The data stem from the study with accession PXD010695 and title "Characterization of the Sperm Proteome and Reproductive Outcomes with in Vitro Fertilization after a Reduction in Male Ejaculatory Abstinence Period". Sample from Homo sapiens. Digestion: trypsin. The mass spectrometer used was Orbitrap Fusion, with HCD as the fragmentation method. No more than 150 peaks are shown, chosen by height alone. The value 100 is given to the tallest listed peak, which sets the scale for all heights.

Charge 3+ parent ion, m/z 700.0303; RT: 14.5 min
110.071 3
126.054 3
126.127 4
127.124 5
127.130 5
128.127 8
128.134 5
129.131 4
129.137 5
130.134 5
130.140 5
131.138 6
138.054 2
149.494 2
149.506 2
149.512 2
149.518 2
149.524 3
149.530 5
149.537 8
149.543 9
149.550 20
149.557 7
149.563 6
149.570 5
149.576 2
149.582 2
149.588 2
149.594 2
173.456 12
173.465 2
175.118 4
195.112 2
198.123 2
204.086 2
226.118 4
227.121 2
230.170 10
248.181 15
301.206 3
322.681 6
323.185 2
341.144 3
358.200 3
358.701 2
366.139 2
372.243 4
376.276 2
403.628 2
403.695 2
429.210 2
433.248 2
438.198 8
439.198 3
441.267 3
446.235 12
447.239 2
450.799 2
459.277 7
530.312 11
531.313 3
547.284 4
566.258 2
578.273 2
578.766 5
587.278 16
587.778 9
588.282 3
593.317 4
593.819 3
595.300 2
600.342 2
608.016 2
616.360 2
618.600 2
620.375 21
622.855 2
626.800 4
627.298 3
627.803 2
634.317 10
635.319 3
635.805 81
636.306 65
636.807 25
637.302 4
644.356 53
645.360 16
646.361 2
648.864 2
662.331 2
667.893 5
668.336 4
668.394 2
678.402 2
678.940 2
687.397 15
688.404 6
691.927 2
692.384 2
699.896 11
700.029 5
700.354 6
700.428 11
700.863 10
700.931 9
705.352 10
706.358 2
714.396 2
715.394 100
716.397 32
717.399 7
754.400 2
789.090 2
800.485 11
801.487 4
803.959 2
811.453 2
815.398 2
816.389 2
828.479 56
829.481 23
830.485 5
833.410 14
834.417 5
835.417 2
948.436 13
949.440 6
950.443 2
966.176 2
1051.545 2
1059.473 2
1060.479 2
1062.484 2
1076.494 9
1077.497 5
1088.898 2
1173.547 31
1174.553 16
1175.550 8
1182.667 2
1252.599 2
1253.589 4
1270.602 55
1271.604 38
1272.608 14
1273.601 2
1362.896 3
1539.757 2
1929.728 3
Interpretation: [+229.1629]-AASANALPPQDQASTPSSR, 99%
Elemental formula: C84[13C]4H145N26[15N]O32
Theoretical neutral mass: 2097.0653 Da
Intensity explained: 77%
Observed mass: 2097.069 Da
Labelled peaks: 715.394 = b6, 635.805 = y12 2+, 636.306 = y12 2+ 13C, 828.479 = b7, 1270.602 = y12, 644.356 = b5, 1271.604 = y12 13C, 716.397 = b6 13C, 1173.547 = y11, 636.807 = y12 2+ 13C2, 829.481 = b7 13C, 1174.553 = y11 13C, 587.278 = y11 2+, 645.360 = b5 13C, 687.397 = a6, 1272.608 = y12 13C2, 833.410 = y8, 948.436 = y9, 446.235 = y4, 800.485 = a7, 530.312 = b4, 230.170 = intact tag, 705.352 = y7, 634.317 = y6, 587.778 = y11 2+ 13C, 1076.494 = y10, 128.127 = reporter ion, 438.198 = int. PPQD, 1175.550 = y11 13C2, 717.399 = b6 13C2, 459.277 = b3, 949.440 = y9 13C, 131.138 = reporter ion, 688.404 = a6 13C, 1077.497 = y10 13C, 130.134 = reporter ion, 128.134 = reporter ion, 130.140 = reporter ion, 834.417 = y8 13C, 127.124 = reporter ion, 127.130 = reporter ion, 700.029 = p 3+, 129.137 = reporter ion, 830.485 = b7 13C2, 578.766 = y11-NH3 2+, 801.487 = a7 13C, 129.131 = reporter ion, 372.243 = b2, 626.800 = y12-H2O 2+, 126.127 = reporter ion, 547.284 = y5, 175.118 = y1, 226.118 = int. PQ, 635.319 = y6 13C, 627.298 = y12-H2O 2+ 13C, 588.282 = y11 2+ 13C2, 531.313 = b4 13C, 301.206 = b1, 441.267 = b3-H2O, 341.144 = int. PQD, 439.198 = int. PPQD 13C, 429.210 = y4-NH3, 447.239 = y4 13C, 566.258 = int. PPQDQ, 616.360 = a5, 1060.479 = y10-NH3 13C, 627.803 = y12-H2O 2+ 13C2, 646.361 = b5 13C2, 811.453 = b7-NH3, 816.389 = y8-NH3, 706.358 = y7 13C, 1059.473 = y10-NH3, 198.123 = int. PQ-CO, 835.417 = y8 13C2, 1252.599 = y12-H2O, 950.443 = y9 13C2, 1273.601 = y12 13C3, 195.112 = int. PP, 815.398 = y8-H2O, 578.273 = y11-H2O 2+